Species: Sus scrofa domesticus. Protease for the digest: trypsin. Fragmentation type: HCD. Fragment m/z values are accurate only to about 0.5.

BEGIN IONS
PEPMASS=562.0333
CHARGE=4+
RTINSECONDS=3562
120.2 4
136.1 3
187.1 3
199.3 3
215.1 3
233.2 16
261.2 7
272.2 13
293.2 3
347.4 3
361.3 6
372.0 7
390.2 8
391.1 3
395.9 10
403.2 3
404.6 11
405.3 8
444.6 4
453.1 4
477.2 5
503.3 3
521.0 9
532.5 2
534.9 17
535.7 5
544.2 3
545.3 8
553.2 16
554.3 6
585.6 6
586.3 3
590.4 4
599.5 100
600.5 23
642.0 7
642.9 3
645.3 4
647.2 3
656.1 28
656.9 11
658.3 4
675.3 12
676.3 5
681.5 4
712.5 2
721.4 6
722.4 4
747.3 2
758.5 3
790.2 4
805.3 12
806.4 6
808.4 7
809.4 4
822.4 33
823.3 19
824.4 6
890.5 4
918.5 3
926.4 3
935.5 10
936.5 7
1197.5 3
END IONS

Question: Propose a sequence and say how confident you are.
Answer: RDSGHPASPYEIIFLRDSQG
Assignment confidence: 0.99

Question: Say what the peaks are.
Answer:
mz,ion
136.1,Imm-Y
187.1,y2-NH3
272.2,b2
361.3,b7(2+)
395.9,b8-H2O(2+)
404.6,b8(2+)
534.9,b10(2+)
545.3,y5-NH3
553.2,b5
554.3,b5+i
599.5,b11(2+)
656.1,b12(2+)
658.3,y6-NH3
675.3,y6
676.3,y6+i
712.5,b13(2+)
721.4,b7
808.4,b8
809.4,b8+i
822.4,y7
823.3,y7+i
918.5,y8-NH3
935.5,y8
936.5,y8+i
1197.5,b11

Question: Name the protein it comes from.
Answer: Major seminal plasma glycoprotein PSP-I (P35495), residues 114 to 133; it is shared, with other genes numbering 2.

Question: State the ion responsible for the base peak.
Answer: m/z 599.5 corresponds to b11(2+), i.e. the first 11 residues (RDSGHPASPYE), charge 2+.

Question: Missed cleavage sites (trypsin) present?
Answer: Missed cleavage count: 2; located after R1 and R16.

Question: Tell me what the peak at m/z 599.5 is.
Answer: The ion at m/z 599.5 is b11(2+), corresponding to the first 11 residues (RDSGHPASPYE), charge 2+.